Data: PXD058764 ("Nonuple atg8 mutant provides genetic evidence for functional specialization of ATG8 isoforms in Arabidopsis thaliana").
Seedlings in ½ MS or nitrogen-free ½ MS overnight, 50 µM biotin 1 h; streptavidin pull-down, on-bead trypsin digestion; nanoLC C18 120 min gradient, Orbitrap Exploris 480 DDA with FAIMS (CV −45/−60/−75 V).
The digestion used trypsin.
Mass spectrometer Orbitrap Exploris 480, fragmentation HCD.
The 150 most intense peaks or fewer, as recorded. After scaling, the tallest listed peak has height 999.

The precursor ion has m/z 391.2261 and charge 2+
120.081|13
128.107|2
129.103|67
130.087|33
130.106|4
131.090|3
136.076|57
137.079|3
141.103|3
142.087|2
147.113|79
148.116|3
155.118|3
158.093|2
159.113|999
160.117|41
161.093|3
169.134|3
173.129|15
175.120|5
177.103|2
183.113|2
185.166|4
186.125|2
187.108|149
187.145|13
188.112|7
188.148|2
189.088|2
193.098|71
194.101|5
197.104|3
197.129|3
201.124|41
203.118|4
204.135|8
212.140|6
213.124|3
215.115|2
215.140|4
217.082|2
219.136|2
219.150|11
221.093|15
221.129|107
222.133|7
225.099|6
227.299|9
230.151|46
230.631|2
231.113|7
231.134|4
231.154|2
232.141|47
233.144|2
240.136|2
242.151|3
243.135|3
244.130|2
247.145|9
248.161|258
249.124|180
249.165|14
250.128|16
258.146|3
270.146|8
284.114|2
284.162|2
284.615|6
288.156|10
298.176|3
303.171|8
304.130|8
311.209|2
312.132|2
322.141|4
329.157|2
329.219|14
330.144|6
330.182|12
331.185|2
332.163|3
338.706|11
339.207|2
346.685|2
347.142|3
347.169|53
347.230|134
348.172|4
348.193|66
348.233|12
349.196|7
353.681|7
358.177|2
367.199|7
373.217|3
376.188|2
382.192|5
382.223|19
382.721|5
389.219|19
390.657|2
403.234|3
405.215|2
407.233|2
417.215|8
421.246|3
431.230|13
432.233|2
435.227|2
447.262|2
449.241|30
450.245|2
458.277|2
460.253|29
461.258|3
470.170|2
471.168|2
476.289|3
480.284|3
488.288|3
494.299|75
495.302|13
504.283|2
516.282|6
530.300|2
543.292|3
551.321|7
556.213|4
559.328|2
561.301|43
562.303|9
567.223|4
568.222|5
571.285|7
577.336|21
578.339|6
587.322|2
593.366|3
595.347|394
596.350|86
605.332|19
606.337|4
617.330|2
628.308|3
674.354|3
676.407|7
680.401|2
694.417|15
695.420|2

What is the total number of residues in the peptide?
7 residues in total.

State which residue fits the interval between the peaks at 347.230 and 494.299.
Gap of 147.069 observed, consistent with residue mass 147.068 for phenylalanine (F).

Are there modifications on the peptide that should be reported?
Modifications to report: none.

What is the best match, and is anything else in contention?
1. SVTFVTK (high)

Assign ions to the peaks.
ion	m/z
imm F	120.08
y1-H2O	129.10
y1-NH3	130.09
y1-H2O M+1	130.11
y1-NH3 M+1	131.09
y1	147.11
y1 M+1	148.12
a2	159.11
a2 M+1	160.12
int VT-CO	173.13
int VT-H2O	183.11
b2	187.11
b2 M+1	188.11
int VT	201.12
int FV-CO	219.15
int TF-CO	221.13
int TF-CO M+1	222.13
y2-H2O	230.15
int TF-H2O	231.11
y2-NH3	231.13
int FV	247.15
y2	248.16
int TF	249.12
y2 M+1	249.17
int TF M+1	250.13
b3-H2O	270.15
b3	288.16
y5^2	298.18
y3-H2O	329.22
int VTF-H2O	330.18
int VTF-H2O M+1	331.19
y6-H2O^2	338.71
y6-H2O^2 M+1	339.21
y3	347.23
int VTF	348.19
y3 M+1	348.23
int VTF M+1	349.20
parent-H2O^2	382.22
parent-H2O^2 M+1	382.72
a4	407.23
b4-H2O	417.22
b4	435.23
int VTFV	447.26
int TFVT	449.24
int TFVT M+1	450.25
y4-H2O	476.29
y4	494.30
y4 M+1	495.30
b5-H2O	516.28
y5-H2O	577.34
y5-H2O M+1	578.34
y5	595.35
y5 M+1	596.35
b6-H2O	617.33
y6-H2O	676.41
y6	694.42
y6 M+1	695.42

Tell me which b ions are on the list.
b2, b3 and b4.